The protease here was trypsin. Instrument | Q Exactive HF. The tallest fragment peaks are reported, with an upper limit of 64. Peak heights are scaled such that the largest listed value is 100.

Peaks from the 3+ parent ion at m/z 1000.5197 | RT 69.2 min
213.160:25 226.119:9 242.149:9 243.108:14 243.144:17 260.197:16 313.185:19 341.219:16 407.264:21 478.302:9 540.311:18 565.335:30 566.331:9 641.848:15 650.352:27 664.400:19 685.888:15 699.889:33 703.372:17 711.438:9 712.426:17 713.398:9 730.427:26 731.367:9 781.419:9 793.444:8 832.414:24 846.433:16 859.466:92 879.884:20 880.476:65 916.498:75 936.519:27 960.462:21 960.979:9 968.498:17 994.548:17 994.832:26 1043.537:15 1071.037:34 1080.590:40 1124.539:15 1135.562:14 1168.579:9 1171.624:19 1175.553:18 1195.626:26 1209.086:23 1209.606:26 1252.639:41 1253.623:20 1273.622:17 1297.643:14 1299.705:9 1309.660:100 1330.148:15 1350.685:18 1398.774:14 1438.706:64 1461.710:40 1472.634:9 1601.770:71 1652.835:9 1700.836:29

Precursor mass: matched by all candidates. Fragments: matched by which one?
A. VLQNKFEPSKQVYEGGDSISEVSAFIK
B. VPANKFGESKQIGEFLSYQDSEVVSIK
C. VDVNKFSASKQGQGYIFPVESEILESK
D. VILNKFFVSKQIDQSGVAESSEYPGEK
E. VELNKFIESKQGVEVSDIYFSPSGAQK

A; VLQNKFEPSKQVYEGGDSISEVSAFIK. How many b and y ions does each candidate match? 29 for A, 5 for B, 1 for C, 1 for D and 0 for E.

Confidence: very high
Annotation: b2 = 213.160, int(LQ) = 242.149, int(QN) = 243.108, int(NK) = 243.144, y2 = 260.197, int(PSK) = 313.185, b3 = 341.219, y3 = 407.264, y4 = 478.302, int(PSKQV) = 540.311, y5 = 565.335, b5-NH3 = 566.331, b11-NH3^2+ = 641.848, b11^2+ = 650.352, y6 = 664.400, b12^2+ = 699.889, int(PSKQVY) = 703.372, b6-NH3 = 713.398, b6 = 730.427, b13^2+ = 781.419, y7 = 793.444, b7 = 859.466, y8 = 880.476, precursor-NH3^3+ = 994.832, b9 = 1043.537, y20^2+ = 1071.037, y10 = 1080.590, y21^2+ = 1135.562, b21^2+ = 1168.579, y11 = 1195.626, y22^2+ = 1209.086, b22-NH3^2+ = 1209.606, y12 = 1252.639, b11 = 1299.705, y13 = 1309.660, y24^2+ = 1330.148, b12 = 1398.774, y14 = 1438.706, y15 = 1601.770, y16 = 1700.836